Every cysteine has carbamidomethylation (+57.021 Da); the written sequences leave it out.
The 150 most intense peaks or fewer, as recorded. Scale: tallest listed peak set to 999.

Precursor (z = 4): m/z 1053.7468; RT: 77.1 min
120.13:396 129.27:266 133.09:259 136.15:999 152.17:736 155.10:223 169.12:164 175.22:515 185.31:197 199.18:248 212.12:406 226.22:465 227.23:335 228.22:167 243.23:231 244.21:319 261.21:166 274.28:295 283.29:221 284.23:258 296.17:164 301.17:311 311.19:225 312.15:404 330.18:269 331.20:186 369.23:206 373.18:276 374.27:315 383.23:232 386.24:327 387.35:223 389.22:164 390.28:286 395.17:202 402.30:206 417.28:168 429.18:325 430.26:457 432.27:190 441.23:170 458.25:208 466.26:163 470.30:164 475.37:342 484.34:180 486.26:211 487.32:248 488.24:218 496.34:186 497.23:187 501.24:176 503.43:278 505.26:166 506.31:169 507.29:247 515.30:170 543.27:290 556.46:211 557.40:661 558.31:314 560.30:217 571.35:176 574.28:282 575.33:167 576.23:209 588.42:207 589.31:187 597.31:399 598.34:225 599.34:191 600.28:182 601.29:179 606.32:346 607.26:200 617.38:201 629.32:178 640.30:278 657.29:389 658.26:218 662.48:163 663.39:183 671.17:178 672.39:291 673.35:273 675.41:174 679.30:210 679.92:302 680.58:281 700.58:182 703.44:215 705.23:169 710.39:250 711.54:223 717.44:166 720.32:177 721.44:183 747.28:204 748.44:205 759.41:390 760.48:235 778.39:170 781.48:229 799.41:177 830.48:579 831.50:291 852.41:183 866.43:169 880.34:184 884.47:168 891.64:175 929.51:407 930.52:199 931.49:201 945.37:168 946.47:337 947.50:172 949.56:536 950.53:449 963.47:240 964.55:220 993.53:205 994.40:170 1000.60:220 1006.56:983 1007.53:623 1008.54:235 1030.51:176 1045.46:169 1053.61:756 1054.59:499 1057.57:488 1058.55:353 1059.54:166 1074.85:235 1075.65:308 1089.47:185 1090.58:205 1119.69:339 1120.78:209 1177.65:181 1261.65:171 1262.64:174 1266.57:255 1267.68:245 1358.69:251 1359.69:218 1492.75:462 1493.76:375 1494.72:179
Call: YHQFSGCINCGLCYAACPQFGLNPEFIGPAAITLAHR selected as M+1 (confidence 0.65) / YHQFSGCINCGLCYAACPQFGLN[Deamidated]PEFIGPAAITLAHR (confidence 0.15)
The 1 Da shift has two readings: isotope or deamidation.
Observed mass: 4210.958 Da (M+1 peak)
Identified fragments under the best match: 120.13 = F immonium; 136.15 = Y immonium; 175.22 = y1; 301.17 = b2; 312.15 = y2; 383.23 = y3; 429.18 = b3; 475.37 = y9(2+); 496.34 = y4; 497.23 = b8(2+); 576.23 = b4; 597.31 = y5; 710.39 = y6; 720.32 = b6; 781.48 = y7; 799.41 = b13(2+); 852.41 = y8; 880.34 = b7; 931.49 = y9-H2O; 949.56 = y9; 1006.56 = y10; 1007.53 = y10+i; 1089.47 = b9-H2O; 1119.69 = y11; 1120.78 = y11+i; 1492.75 = y14; 1493.76 = y14+i

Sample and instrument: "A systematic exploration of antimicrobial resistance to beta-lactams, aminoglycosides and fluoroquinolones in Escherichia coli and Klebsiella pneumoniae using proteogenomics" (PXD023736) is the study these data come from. The sample originates from Escherichia coli. Sample conditions: material: cell pellet; medium: Mueller-Hinton II broth; time: overnight culture. Proteolysis: trypsin. Fragmentation by HCD; spectra measured on Orbitrap Fusion Lumos. The fragment scans are low resolution (about ±0.5 m/z).